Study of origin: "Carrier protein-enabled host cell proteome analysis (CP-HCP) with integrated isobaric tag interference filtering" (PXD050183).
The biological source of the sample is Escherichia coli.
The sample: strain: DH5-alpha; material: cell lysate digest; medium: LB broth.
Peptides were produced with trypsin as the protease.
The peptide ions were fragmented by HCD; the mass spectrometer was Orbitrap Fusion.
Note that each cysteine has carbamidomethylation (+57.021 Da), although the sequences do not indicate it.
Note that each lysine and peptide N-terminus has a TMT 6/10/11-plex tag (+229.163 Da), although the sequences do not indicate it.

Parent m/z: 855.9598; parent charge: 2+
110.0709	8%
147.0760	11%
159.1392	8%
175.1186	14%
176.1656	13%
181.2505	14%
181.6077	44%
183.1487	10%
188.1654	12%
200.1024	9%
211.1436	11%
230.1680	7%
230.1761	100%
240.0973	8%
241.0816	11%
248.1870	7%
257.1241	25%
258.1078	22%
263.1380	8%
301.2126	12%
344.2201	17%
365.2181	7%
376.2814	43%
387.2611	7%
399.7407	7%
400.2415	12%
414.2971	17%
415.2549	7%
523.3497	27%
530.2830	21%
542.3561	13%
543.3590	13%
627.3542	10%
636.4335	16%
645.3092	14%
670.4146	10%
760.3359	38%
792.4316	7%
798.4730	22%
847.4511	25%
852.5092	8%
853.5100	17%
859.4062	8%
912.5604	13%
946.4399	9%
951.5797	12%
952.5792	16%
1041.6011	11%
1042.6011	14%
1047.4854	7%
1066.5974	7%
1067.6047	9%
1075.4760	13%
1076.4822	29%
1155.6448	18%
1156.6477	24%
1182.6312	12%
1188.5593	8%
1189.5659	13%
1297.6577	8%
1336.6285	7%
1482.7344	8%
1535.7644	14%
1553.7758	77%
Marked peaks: 376.2814 y1 +K | 523.3497 y2 +F | 636.4335 y3 +I | 852.5092 y5 +SE | 951.5797 y6 +V | 1066.5974 y7 +D | 344.2201 b1 +N | 415.2549 b2 +A | 530.2830 b3 +D | 645.3092 b4 +D | 760.3359 b5 +D | 859.4062 b6 +V | 946.4399 b7 +S | 1075.4760 b8 +E | 1188.5593 b9 +I | 387.2611 a2 | 1047.4854 a8 | 847.4511 p-NH3++ | 1067.6047 y7 iso1
Best hit: NADDDVSEIFK
Chance of being right: 99%
PTMs: only the fixed ones; Formula: C69[13C]8H121N15[15N]2O26; Calculated mass: 1709.8878 Da; Precursor mass error: +10.1 ppm; Cleavages seen: 10 of 10; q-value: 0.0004; Source protein: Anaerobic ribonucleoside-triphosphate reductase (nrdD, P28903); Organism: Escherichia coli; Measured neutral mass: 1709.905 Da